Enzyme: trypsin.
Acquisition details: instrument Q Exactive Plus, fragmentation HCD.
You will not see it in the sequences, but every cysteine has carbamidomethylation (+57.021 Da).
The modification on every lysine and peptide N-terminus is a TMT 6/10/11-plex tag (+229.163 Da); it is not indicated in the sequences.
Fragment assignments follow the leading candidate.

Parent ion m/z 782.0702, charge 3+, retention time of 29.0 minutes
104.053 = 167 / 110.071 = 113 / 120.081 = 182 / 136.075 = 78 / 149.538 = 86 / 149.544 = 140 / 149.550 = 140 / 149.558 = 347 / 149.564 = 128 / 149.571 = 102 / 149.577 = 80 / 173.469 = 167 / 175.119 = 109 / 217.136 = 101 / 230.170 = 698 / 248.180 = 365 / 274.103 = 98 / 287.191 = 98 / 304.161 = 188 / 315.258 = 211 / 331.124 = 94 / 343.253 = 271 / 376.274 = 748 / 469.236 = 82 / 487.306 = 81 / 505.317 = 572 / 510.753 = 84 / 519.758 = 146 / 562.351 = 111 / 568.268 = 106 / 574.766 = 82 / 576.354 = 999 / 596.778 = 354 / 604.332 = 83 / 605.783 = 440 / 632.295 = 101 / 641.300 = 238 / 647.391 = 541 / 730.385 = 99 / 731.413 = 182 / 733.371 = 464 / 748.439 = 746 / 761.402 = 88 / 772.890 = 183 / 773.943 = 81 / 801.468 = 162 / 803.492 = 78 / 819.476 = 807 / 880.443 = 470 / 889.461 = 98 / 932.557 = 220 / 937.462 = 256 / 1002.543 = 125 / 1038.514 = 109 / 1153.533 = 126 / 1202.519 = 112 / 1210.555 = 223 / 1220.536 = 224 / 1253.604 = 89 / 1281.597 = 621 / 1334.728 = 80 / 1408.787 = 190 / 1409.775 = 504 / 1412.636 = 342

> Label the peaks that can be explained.
104.053 [M immonium], 120.081 [F immonium], 230.170 [whole tag], 274.103 [internal GTD], 315.258 [a1], 331.124 [internal GTDG], 343.253 [b1], 376.274 [y1], 487.306 [y2-H2O], 505.317 [y2], 576.354 [y3], 604.332 [b3], 647.391 [y4], 731.413 [y5-NH3], 733.371 [b4], 748.439 [y5], 801.468 [y6-H2O], 819.476 [y6], 880.443 [b5], 932.557 [y7], 937.462 [b6], 1038.514 [b7], 1153.533 [b8], 1210.555 [b9], 1253.604 [a10], 1281.597 [b10], 1412.636 [b11]

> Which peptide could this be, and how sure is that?
LCTEFGTDGAMIATAAEK, probability 99%

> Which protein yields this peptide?
tRNA-dihydrouridine synthase-like protein (CTHT_0053870, G0SBK2, Chaetomium thermophilum), residues 311 to 328.

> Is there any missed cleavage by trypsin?
No.